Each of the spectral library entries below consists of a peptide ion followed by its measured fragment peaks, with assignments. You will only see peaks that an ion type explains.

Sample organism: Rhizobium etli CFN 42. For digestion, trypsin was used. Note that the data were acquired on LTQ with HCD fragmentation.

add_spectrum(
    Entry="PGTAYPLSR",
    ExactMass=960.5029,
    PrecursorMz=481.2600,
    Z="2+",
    mass=[127.087, 136.076, 155.082, 158.093, 175.119, 238.119, 256.130, 309.156, 327.167, 395.218, 404.226, 423.728, 455.262, 462.238, 472.221, 472.254, 472.290, 490.230, 635.354, 706.389, 807.437, 846.449, 864.459],
    ab=[0.126, 0.295, 0.441, 0.067, 0.506, 0.112, 0.272, 0.159, 0.196, 0.127, 0.266, 0.125, 0.078, 0.158, 0.076, 0.309, 1.000, 0.082, 0.612, 0.441, 0.478, 0.141, 1.000],
    label=["a2", "imm. Y", "b2", "y1-NH3", "y1", "b3-H2O", "b3", "b4-H2O", "b4", "y7-H2O(2+)", "y7(2+)", "y8-H2O(2+)", "y4-NH3", "a5", "b5-H2O", "prec-H2O(2+)", "y4", "b5", "y5", "y6", "y7", "y8-H2O", "y8"]
)
ID confidence: 99%

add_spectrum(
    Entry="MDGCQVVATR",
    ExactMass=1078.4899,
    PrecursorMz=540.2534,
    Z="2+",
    mass=[161.038, 175.119, 219.080, 247.075, 276.065, 276.167, 289.098, 304.097, 328.199, 330.182, 347.205, 379.111, 388.165, 389.095, 404.125, 407.106, 446.273, 535.165, 545.341, 634.234, 656.372, 673.401, 776.410, 816.406, 833.432, 930.449, 931.437, 948.458],
    ab=[0.035, 0.282, 0.240, 0.413, 0.054, 0.104, 0.055, 0.136, 0.049, 0.112, 0.356, 0.039, 0.041, 0.060, 0.073, 0.061, 0.693, 0.057, 0.480, 0.033, 0.086, 0.417, 0.189, 0.043, 1.000, 0.049, 0.073, 0.907],
    label=["internal GC", "y1", "a2", "b2", "internal DGC", "y2", "internal GCQ", "b3", "y6-H2O(2+)", "y3-NH3", "y3", "a4", "internal GCQV", "b4-H2O", "internal DGCQ", "b4", "y4", "b5", "y5", "b6", "y6-NH3", "y6", "y7", "y8-NH3", "y8", "y9-H2O", "y9-NH3", "y9"]
)
ID confidence: 99%

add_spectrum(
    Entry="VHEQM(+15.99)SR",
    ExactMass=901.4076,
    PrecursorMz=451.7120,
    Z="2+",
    mass=[110.072, 112.087, 175.119, 209.140, 237.135, 366.179, 370.178, 393.172, 402.178, 473.247, 537.247, 602.290, 666.288, 803.344],
    ab=[0.254, 0.032, 0.098, 0.192, 0.500, 0.057, 0.622, 0.040, 1.000, 0.166, 0.142, 0.660, 0.621, 0.043],
    label=["imm. H", "imm. R-NH3", "y1", "a2", "b2", "b3", "y6-CH4SO(2+)", "y6-H2O(2+)", "y6(2+)", "y4-CH4SO", "y4", "y5-CH4SO", "y5", "y6"]
)
ID confidence: 95%

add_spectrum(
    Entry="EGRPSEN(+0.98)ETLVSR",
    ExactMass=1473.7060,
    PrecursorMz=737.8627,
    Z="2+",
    mass=[112.087, 158.093, 175.119, 245.125, 262.152, 326.147, 343.173, 344.195, 361.221, 474.306, 557.777, 566.779, 575.352, 636.316, 644.832, 656.302, 673.342, 704.395, 728.857, 753.317, 771.328, 801.413, 819.422, 900.368, 948.469, 983.410, 1001.417, 1035.501, 1086.510, 1096.490, 1114.511, 1132.552, 1213.574, 1282.602, 1300.605],
    ab=[0.031, 0.049, 0.439, 0.101, 0.082, 0.042, 0.331, 0.040, 0.049, 0.034, 0.029, 0.114, 0.140, 0.050, 0.033, 0.080, 0.567, 0.508, 1.000, 0.034, 0.454, 0.038, 0.169, 0.077, 0.035, 0.043, 0.068, 0.044, 0.031, 0.036, 0.135, 0.628, 0.085, 0.036, 0.100],
    label=["imm. R-NH3", "y1-NH3", "y1", "y2-NH3", "y2", "b3-NH3", "b3", "y3-NH3", "y3", "y4", "y10-H2O(2+)", "y10(2+)", "y5", "y11-NH3(2+)", "y11(2+)", "b6", "y12(2+)", "y6", "prec-H2O(2+)", "b7-H2O", "b7", "y7-H2O", "y7", "b8", "y8", "b9-H2O", "b9", "y9", "a10", "b10-H2O", "b10", "y10", "b11", "b12-H2O", "b12"]
)
ID confidence: 99%